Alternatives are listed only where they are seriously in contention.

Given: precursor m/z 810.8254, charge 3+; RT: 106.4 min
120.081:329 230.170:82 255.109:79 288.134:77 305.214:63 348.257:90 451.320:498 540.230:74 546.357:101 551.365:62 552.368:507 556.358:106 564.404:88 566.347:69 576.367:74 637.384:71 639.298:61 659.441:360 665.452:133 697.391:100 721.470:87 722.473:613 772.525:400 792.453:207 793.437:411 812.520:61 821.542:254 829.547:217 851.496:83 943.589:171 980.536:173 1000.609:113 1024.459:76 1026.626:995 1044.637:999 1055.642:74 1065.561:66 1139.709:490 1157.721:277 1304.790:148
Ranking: {"[TMTpro]-LGAILGNTIFASFVGITK[TMTpro]": "confident"}
Cleavages seen: 14 of 17
Source protein: Synaptic vesicle glycoprotein 2B (Sv2b, Q63564)
Location: 636-653
Taxon: Rattus norvegicus
Precursor neutral mass: 2429.454 Da
Residues whose order the peaks leave open: L1-A3, S12-F13
Annotation: 451.320 y1, 552.368 y2, 665.452 y3, 722.473 y4, 821.542 y5, 1055.642 y7, 546.357 b3, 659.441 b4, 772.525 b5, 829.547 b6, 943.589 b7, 1044.637 b8, 1157.721 b9, 1304.790 b10, 792.453 y12-H2O²⁺, 1026.626 b8-H2O, 1139.709 b9-H2O, 120.081 immonium F, 305.214 cleaved tag

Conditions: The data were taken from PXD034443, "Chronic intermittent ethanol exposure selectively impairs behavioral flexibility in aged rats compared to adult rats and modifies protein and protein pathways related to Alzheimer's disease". Source species: Rattus norvegicus. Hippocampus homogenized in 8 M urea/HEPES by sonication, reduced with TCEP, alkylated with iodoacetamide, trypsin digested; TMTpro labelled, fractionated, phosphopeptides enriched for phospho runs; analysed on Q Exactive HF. Experimental condition: material: hippocampus; time: young adult (8 weeks old at start); tmt mix: ethanol gavage and water gavage rats; fraction: 19. Protease for the digest: trypsin. Data were collected on Q Exactive HF.